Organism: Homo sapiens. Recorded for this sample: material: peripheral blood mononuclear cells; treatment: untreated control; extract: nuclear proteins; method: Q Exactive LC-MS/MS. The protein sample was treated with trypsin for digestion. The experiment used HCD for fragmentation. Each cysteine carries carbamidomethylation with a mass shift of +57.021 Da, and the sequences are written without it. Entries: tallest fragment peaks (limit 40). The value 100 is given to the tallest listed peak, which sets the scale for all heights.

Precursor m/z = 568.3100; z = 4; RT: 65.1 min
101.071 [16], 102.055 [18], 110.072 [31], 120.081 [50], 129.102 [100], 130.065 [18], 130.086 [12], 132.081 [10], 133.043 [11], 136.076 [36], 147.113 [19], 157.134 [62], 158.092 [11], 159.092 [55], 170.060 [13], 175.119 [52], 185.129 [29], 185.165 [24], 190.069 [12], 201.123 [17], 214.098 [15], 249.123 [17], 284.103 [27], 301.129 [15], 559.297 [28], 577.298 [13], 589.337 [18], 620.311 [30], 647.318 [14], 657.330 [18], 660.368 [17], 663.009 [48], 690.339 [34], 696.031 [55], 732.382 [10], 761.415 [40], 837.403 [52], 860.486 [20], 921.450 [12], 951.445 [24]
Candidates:
* ALVKEQGDRICRLEEQLGR: 90%
Explained intensity: 36%; Protein match: Coronin-1B (CORO1B, Q9BR76); Position in protein: 465-483; Organism: Homo sapiens; Observed mass: 2269.211 Da; Residues the ladder does not order: A1-L2, Q6-G18
Peak identities:
immonium Q 101.07
immonium E 102.06
immonium C(cam) 133.04
a2 157.13
y1-NH3 158.09
y1 175.12
b2 185.13
y14^3 577.30
y15^3 620.31
y16^3 663.01
y17^3 696.03
b13-H2O^2 761.42
y15-NH3^2 921.45